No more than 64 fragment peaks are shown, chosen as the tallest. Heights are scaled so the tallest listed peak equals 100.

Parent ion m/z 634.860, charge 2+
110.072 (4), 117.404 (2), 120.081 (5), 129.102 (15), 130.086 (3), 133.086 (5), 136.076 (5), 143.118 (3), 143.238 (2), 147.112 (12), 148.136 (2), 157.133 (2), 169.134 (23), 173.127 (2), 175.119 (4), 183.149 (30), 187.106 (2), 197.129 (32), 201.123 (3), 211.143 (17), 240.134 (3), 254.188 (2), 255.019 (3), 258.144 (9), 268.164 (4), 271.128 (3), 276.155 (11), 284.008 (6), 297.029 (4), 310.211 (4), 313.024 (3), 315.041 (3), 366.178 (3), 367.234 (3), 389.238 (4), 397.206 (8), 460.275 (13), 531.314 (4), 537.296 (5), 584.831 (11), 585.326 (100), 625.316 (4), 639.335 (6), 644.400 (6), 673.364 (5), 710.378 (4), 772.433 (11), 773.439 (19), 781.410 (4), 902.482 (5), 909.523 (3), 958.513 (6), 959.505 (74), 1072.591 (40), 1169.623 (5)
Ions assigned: y_1 +K 147.112, y_2 +Q[+0.9840] 276.155, y_3 +I 389.238, y_4 +A 460.275, y_5 +A 531.314, y_6 +L 644.400, y_7 +E 773.439, y_8 +E 902.482, y_9 +G 959.505, y_10 +L 1072.591, y_11^2 +P 585.326, b_2 +VP 197.129, b_3 +L 310.211, b_4 +G 367.234, b_6 +EE 625.316, y_1-18 129.102, y_1-17 130.086, y_2-18 258.144, a_2 169.134, PL-28 internal 183.149, PL internal 211.143, PLG internal 268.164, PLGE internal 397.206, PLGEEL internal 639.335
Assignment: VPLGEELAAIQ[+0.9840]K
Confidence: 99%
Elemental formula: C57H97N13O19 | Monoisotopic mass: 1267.7024 Da | Source protein: Fanconi anemia group M protein (FANCM, Q8IYD8) | Protein positions: 291-302 | Measured neutral mass: 1267.705 Da | Order taken from the database: none

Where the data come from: The sample was sourced from Homo sapiens. Method used for fragmentation: HCD.